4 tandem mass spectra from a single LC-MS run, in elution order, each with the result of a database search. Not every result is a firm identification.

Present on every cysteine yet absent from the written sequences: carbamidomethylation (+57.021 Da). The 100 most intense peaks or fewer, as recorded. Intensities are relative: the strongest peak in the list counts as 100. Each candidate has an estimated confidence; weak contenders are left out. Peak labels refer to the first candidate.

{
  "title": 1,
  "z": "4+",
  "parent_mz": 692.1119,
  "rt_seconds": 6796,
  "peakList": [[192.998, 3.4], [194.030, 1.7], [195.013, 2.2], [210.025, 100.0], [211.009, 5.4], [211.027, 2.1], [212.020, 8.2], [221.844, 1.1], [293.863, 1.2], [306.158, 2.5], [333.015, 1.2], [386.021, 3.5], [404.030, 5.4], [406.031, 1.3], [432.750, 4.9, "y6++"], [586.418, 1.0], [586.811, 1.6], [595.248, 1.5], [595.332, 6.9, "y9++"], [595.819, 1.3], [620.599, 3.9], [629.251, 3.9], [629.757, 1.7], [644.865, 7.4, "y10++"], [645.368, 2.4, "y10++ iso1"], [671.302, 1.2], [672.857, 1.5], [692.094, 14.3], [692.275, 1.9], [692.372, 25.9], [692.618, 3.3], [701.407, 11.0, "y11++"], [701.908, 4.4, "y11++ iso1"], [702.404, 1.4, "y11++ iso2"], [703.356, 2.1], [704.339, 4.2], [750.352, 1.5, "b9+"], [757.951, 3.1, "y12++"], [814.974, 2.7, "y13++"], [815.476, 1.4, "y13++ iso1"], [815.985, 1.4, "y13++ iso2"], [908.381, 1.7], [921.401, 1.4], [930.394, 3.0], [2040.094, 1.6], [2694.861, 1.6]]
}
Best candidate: VSSHPAGGGN(+0.98)GGSANLLVPLDWRIHPR
How sure: 80%

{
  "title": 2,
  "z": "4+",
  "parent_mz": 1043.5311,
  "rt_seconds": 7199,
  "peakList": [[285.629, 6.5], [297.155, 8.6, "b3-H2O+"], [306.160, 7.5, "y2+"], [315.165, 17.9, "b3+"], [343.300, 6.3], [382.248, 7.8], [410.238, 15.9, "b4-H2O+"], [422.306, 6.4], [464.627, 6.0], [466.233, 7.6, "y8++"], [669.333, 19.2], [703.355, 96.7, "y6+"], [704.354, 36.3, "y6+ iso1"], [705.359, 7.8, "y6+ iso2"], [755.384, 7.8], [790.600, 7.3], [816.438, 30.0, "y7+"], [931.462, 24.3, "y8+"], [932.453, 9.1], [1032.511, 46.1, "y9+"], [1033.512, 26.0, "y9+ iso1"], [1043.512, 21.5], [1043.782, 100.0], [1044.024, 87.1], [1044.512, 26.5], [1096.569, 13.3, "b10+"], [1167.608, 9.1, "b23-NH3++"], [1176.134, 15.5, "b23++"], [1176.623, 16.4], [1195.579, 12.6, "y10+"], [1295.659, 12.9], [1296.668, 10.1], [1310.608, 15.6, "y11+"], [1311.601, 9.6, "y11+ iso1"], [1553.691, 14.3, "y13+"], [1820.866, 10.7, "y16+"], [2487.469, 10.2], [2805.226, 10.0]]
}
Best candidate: VQSIPKQM(+15.99)PAPDVATVAATSKLTPAVNEN(+0.98)YTDIPVSNMR
How sure: 80%
Runners-up: VQSIPKQM(+15.99)PAPDVATVAATSKLTPAVN(+0.98)ENYTDIPVSNMR [5%]
The fragments leave the site open.

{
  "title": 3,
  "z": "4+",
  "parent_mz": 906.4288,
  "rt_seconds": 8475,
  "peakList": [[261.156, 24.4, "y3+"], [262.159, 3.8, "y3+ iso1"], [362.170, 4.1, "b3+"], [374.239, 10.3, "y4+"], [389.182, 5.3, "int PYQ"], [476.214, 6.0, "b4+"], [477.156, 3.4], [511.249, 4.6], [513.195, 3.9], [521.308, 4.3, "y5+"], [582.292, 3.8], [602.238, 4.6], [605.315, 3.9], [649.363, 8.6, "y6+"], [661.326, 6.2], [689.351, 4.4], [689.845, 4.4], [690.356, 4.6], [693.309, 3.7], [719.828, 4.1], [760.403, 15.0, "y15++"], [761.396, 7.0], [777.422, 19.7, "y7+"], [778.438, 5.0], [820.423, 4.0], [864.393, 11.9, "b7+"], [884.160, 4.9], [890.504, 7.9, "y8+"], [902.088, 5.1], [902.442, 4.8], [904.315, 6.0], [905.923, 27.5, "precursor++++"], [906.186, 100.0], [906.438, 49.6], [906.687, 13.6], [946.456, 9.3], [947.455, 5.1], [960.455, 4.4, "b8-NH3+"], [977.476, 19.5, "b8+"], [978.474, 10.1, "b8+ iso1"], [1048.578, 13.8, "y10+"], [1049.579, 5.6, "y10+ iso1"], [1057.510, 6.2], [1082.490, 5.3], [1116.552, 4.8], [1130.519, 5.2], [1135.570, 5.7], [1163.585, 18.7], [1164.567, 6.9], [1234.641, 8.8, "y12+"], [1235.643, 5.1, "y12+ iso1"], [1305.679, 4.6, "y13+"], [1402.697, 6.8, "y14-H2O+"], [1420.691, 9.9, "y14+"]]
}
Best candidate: FVDNPYQLWTDEANASYSVDAADGTIQQFIGGK isolated at M+2
How sure: 95%
Chemical formula: C162H234N40O55
Theoretical neutral mass: 3619.6743 Da

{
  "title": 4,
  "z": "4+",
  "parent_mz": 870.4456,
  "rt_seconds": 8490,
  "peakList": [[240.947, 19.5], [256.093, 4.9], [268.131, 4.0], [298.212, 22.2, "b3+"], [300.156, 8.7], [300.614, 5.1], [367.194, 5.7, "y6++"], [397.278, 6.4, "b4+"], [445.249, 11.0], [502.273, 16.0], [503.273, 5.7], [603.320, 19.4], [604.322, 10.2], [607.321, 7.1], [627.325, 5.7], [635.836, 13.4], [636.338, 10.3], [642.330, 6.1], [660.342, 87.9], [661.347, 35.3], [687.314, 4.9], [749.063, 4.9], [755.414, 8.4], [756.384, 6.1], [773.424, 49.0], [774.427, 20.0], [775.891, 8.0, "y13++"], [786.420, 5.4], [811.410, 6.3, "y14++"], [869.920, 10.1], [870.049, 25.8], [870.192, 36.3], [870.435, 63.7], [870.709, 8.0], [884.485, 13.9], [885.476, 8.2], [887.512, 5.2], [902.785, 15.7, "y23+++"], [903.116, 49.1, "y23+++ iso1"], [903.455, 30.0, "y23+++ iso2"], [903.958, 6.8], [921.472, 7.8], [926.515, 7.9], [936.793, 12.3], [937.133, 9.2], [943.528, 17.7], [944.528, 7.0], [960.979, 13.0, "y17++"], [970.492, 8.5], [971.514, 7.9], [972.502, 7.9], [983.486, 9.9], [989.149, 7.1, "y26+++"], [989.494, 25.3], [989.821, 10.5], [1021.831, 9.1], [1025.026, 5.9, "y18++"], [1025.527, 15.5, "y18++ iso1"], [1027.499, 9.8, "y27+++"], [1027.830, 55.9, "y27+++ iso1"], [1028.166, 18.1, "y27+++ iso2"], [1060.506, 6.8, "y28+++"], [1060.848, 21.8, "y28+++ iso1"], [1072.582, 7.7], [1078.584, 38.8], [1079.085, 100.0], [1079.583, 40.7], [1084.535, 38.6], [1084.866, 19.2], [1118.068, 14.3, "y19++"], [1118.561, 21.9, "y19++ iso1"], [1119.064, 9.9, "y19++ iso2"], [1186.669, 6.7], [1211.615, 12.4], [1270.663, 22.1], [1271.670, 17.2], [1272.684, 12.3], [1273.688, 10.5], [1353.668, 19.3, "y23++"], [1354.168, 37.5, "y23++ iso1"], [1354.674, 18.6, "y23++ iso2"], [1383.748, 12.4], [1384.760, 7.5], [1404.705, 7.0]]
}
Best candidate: LLAVDGTTPSTWWKDALAPYVESIEAEMRAR isolated at M+2
How sure: 90%
Chemical formula: C156H242N40O48S
Theoretical neutral mass: 3475.7446 Da

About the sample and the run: Species in the dataset: Leishmania tarentolae and Trypanosoma cruzi cruzi. Proteins were digested with trypsin. Note that the instrument was Q Exactive.